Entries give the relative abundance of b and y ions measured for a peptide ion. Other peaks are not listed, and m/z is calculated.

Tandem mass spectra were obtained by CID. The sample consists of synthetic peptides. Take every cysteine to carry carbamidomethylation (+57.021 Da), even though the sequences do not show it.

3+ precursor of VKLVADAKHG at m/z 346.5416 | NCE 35
mz: 206.619 ab: 100 assignment: y4++
mz: 213.098 ab: 14 assignment: y2
mz: 228.171 ab: 9 assignment: b2
mz: 264.132 ab: 4 assignment: y5++
mz: 299.651 ab: 8 assignment: y6++
mz: 313.697 ab: 5 assignment: b6++
mz: 341.255 ab: 9 assignment: b3
mz: 405.727 ab: 86 assignment: y8++
mz: 412.230 ab: 5 assignment: y4
mz: 413.263 ab: 2 assignment: b8++
mz: 440.323 ab: 2 assignment: b4
mz: 469.775 ab: 31 assignment: y9++
mz: 481.793 ab: 3 assignment: b9++
mz: 527.257 ab: 7 assignment: y5
mz: 598.294 ab: 19 assignment: y6
mz: 626.387 ab: 26 assignment: b6
mz: 697.424 ab: 1 assignment: b7

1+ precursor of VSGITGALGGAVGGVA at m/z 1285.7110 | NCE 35
mz: 530.293 ab: 2 assignment: y7
mz: 586.320 ab: 2 assignment: b7
mz: 587.315 ab: 6 assignment: y8
mz: 699.404 ab: 6 assignment: b8
mz: 700.399 ab: 12 assignment: y9
mz: 756.425 ab: 4 assignment: b9
mz: 771.436 ab: 4 assignment: y10
mz: 813.446 ab: 16 assignment: b10
mz: 828.457 ab: 6 assignment: y11
mz: 884.484 ab: 7 assignment: b11
mz: 929.505 ab: 9 assignment: y12
mz: 983.552 ab: 5 assignment: b12
mz: 1040.573 ab: 2 assignment: b13
mz: 1042.589 ab: 2 assignment: y13
mz: 1097.595 ab: 20 assignment: b14
mz: 1099.611 ab: 10 assignment: y14
mz: 1186.643 ab: 2 assignment: y15
mz: 1196.663 ab: 100 assignment: b15

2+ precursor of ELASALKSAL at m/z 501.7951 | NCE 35
mz: 203.139 ab: 8 assignment: y2
mz: 243.134 ab: 16 assignment: b2
mz: 290.171 ab: 8 assignment: y3
mz: 314.171 ab: 8 assignment: b3
mz: 345.213 ab: 2 assignment: y7++
mz: 380.732 ab: 14 assignment: y8++
mz: 400.729 ab: 6 assignment: b8++
mz: 401.203 ab: 13 assignment: b4
mz: 418.266 ab: 100 assignment: y4
mz: 436.248 ab: 55 assignment: b9++
mz: 437.274 ab: 15 assignment: y9++
mz: 472.240 ab: 11 assignment: b5
mz: 531.350 ab: 66 assignment: y5
mz: 585.324 ab: 12 assignment: b6
mz: 602.387 ab: 35 assignment: y6
mz: 689.419 ab: 38 assignment: y7
mz: 713.419 ab: 9 assignment: b7
mz: 760.456 ab: 48 assignment: y8
mz: 800.451 ab: 5 assignment: b8
mz: 871.488 ab: 34 assignment: b9

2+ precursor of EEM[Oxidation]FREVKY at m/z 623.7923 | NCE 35
mz: 259.092 ab: 4 assignment: b2
mz: 310.176 ab: 31 assignment: y2
mz: 406.128 ab: 4 assignment: b3
mz: 409.245 ab: 29 assignment: y3
mz: 469.208 ab: 2 assignment: b7++
mz: 494.750 ab: 29 assignment: y7++
mz: 533.255 ab: 35 assignment: b8++
mz: 538.287 ab: 2 assignment: y4
mz: 559.271 ab: 23 assignment: y8++
mz: 694.388 ab: 4 assignment: y5
mz: 709.297 ab: 6 assignment: b5
mz: 838.340 ab: 54 assignment: b6
mz: 841.457 ab: 10 assignment: y6
mz: 937.408 ab: 100 assignment: b7
mz: 988.492 ab: 4 assignment: y7
mz: 1065.503 ab: 6 assignment: b8

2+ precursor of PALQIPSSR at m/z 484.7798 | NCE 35
mz: 169.097 ab: 21 assignment: b2
mz: 175.119 ab: 2 assignment: y1
mz: 262.151 ab: 2 assignment: y2
mz: 282.181 ab: 14 assignment: b3
mz: 344.193 ab: 2 assignment: y6++
mz: 349.183 ab: 4 assignment: y3
mz: 400.735 ab: 10 assignment: y7++
mz: 410.240 ab: 31 assignment: b4
mz: 436.253 ab: 3 assignment: y8++
mz: 446.236 ab: 100 assignment: y4
mz: 523.324 ab: 37 assignment: b5
mz: 559.320 ab: 40 assignment: y5
mz: 620.377 ab: 6 assignment: b6
mz: 687.378 ab: 41 assignment: y6
mz: 707.409 ab: 2 assignment: b7
mz: 800.462 ab: 35 assignment: y7
mz: 871.500 ab: 8 assignment: y8

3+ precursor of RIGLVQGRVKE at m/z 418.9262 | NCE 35
mz: 148.060 ab: 15 assignment: y1
mz: 270.192 ab: 3 assignment: b2
mz: 276.155 ab: 5 assignment: y2
mz: 294.677 ab: 3 assignment: y5++
mz: 327.214 ab: 5 assignment: b3
mz: 334.216 ab: 2 assignment: b6++
mz: 358.706 ab: 6 assignment: y6++
mz: 375.224 ab: 3 assignment: y3
mz: 408.240 ab: 7 assignment: y7++
mz: 440.298 ab: 67 assignment: b4
mz: 490.312 ab: 5 assignment: b9++
mz: 531.325 ab: 1 assignment: y4
mz: 539.366 ab: 30 assignment: b5
mz: 549.835 ab: 2 assignment: y10++
mz: 554.359 ab: 100 assignment: b10++
mz: 588.346 ab: 28 assignment: y5
mz: 667.425 ab: 1 assignment: b6
mz: 716.405 ab: 16 assignment: y6

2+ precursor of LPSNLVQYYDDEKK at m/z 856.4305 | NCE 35
mz: 275.208 ab: 7 assignment: y2
mz: 298.176 ab: 2 assignment: b3
mz: 404.250 ab: 13 assignment: y3
mz: 412.219 ab: 18 assignment: b4
mz: 480.719 ab: 7 assignment: y7++
mz: 519.277 ab: 26 assignment: y4
mz: 525.303 ab: 15 assignment: b5
mz: 594.283 ab: 2 assignment: y9++
mz: 624.372 ab: 19 assignment: b6
mz: 634.304 ab: 17 assignment: y5
mz: 650.825 ab: 2 assignment: y10++
mz: 707.846 ab: 6 assignment: y11++
mz: 751.362 ab: 41 assignment: y12++
mz: 752.430 ab: 23 assignment: b7
mz: 783.378 ab: 2 assignment: b13++
mz: 797.368 ab: 31 assignment: y6
mz: 799.888 ab: 100 assignment: y13++
mz: 915.493 ab: 10 assignment: b8
mz: 960.431 ab: 52 assignment: y7
mz: 1078.557 ab: 7 assignment: b9
mz: 1088.490 ab: 52 assignment: y8
mz: 1187.558 ab: 65 assignment: y9
mz: 1193.584 ab: 24 assignment: b10
mz: 1300.642 ab: 11 assignment: y10
mz: 1308.611 ab: 24 assignment: b11
mz: 1414.685 ab: 9 assignment: y11
mz: 1437.653 ab: 17 assignment: b12
mz: 1501.717 ab: 15 assignment: y12
mz: 1565.748 ab: 12 assignment: b13
mz: 1598.770 ab: 1 assignment: y13

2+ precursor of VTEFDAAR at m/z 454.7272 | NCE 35
mz: 175.119 ab: 2 assignment: y1
mz: 201.123 ab: 31 assignment: b2
mz: 246.156 ab: 5 assignment: y2
mz: 317.193 ab: 6 assignment: y3
mz: 330.166 ab: 5 assignment: b3
mz: 354.669 ab: 4 assignment: y6++
mz: 405.193 ab: 11 assignment: y7++
mz: 432.220 ab: 15 assignment: y4
mz: 477.234 ab: 3 assignment: b4
mz: 579.289 ab: 36 assignment: y5
mz: 592.261 ab: 2 assignment: b5
mz: 663.298 ab: 2 assignment: b6
mz: 708.331 ab: 100 assignment: y6
mz: 734.336 ab: 1 assignment: b7
mz: 809.379 ab: 12 assignment: y7